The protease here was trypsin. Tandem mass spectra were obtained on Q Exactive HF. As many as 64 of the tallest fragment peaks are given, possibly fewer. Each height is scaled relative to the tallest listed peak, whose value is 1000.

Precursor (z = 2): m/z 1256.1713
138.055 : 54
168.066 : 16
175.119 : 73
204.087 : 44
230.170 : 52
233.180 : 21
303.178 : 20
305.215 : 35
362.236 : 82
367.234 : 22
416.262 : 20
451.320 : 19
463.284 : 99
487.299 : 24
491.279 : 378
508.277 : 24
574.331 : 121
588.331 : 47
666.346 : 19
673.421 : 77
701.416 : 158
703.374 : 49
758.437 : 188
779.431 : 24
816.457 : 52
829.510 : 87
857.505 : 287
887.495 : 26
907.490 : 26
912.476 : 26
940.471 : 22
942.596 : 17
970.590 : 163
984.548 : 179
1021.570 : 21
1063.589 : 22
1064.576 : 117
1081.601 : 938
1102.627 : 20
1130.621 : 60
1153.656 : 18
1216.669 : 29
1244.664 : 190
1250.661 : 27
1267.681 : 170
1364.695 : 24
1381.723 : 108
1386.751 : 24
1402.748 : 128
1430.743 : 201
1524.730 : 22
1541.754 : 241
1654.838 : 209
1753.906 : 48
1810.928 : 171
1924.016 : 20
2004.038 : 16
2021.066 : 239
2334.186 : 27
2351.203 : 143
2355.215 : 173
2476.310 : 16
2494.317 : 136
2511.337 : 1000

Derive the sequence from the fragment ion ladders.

Neutral mass 2510.328 Da (precursor m/z 1256.1713, 2+).

y series from the C-terminal end, starting value H2O + H+ (19.018):
y1 175.119: +156.101 = R
y2 303.178: +128.059 = Q
y3 416.262: +113.084 = L/I
y4 487.299: +71.037 = A
y5 574.331: +87.032 = S
y6 703.374: +129.043 = E
y7 816.457: +113.083 = L/I
y8 887.495: +71.038 = A
y9 984.548: +97.053 = P
y10 1081.601: +97.053 = P
y11 1267.681: +186.080 = W
y12 1381.723: +114.042 = N
y13 1541.754: +160.031 = C(+57.02)
y14 1654.838: +113.084 = L/I
y15 1753.906: +99.068 = V
y16 1810.928: +57.022 = G
y17 1924.016: +113.088 = L/I
y18 2021.066: +97.050 = P
What is left from the last y ion to MH+: 490.27 = a gap (could be W, or A + D, or E + G, after taking off the terminal +304.21, in either order)

With a proton (1.007) as the starting point, the b ladder from the N-terminus reads:
b1 362.236: +361.229 = G with the terminal +304.21
b2 491.279: +129.043 = E
b3 588.331: +97.052 = P
b4 701.416: +113.085 = L/I
b5 758.437: +57.021 = G
b6 857.505: +99.068 = V
b7 970.590: +113.085 = L/I
b8 1130.621: +160.031 = C(+57.02)
b9 1244.664: +114.043 = N
b10 1430.743: +186.079 = W

Matched peptide: [+304.2071]-GEPLGVIC[+57.0215]NWPPALESALQR. Calculated mass: 2510.328 Da. Caveat: nothing in these steps tells L from I.

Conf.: 0.99
Fragment annotation:
* 175.119 = y1
* 303.178 = y2
* 305.215 = tag ion
* 362.236 = b1
* 367.234 = internal PLGV
* 416.262 = y3
* 463.284 = a2
* 487.299 = y4
* 491.279 = b2
* 508.277 = internal PPALE
* 574.331 = y5
* 588.331 = b3
* 673.421 = a4
* 701.416 = b4
* 703.374 = y6
* 758.437 = b5
* 816.457 = y7
* 829.510 = a6
* 857.505 = b6
* 887.495 = y8
* 942.596 = a7
* 970.590 = b7
* 984.548 = y9
* 1063.589 = y10-H2O
* 1064.576 = y10-NH3
* 1081.601 = y10
* 1102.627 = a8
* 1130.621 = b8
* 1216.669 = a9
* 1244.664 = b9
* 1250.661 = y11-NH3
* 1267.681 = y11
* 1364.695 = y12-NH3
* 1381.723 = y12
* 1402.748 = a10
* 1430.743 = b10
* 1524.730 = y13-NH3
* 1541.754 = y13
* 1654.838 = y14
* 1753.906 = y15
* 1810.928 = y16
* 1924.016 = y17
* 2004.038 = y18-NH3
* 2021.066 = y18
* 2511.337 = precursor